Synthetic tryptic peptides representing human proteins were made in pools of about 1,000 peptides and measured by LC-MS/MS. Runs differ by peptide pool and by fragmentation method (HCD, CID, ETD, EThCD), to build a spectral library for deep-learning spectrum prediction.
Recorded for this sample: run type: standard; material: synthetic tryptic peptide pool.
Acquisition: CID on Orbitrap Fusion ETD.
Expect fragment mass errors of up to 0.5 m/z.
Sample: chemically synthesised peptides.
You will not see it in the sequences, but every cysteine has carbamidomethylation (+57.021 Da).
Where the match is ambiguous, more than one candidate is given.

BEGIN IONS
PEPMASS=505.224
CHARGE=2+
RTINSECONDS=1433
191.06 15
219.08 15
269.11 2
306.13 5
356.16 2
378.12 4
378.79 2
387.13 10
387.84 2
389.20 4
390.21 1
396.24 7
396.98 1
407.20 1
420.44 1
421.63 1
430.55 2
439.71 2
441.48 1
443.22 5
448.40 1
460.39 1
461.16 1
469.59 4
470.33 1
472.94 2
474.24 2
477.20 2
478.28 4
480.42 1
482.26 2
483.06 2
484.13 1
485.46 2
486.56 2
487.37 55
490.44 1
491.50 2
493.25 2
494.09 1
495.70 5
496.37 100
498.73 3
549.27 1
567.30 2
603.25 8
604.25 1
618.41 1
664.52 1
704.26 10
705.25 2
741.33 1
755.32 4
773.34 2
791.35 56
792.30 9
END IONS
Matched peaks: y(2) +HI (269.11), y(3) +S (356.16), y(4) +S (443.22), y(5) +C (603.25), y(6) +T (704.26), y(7) +S (791.35), y(7)++ (396.24), b(2) +AF (219.08), b(3) +S (306.13), b(5) +TC (567.30), y(7)-H2O (773.34), y(7)-H2O++ (387.13), b(4)-H2O (389.20), a(2) (191.06), p-H2O++ (496.37), b(4)-H2O isotope (390.21), y(5) isotope (604.25), y(6) isotope (705.25), y(7) isotope (792.30)
Top candidate: AFSTCSSHI
Probability: 0.70
Close rivals: AFSTCSSHL 0.30
Observed mass: 1008.433 Da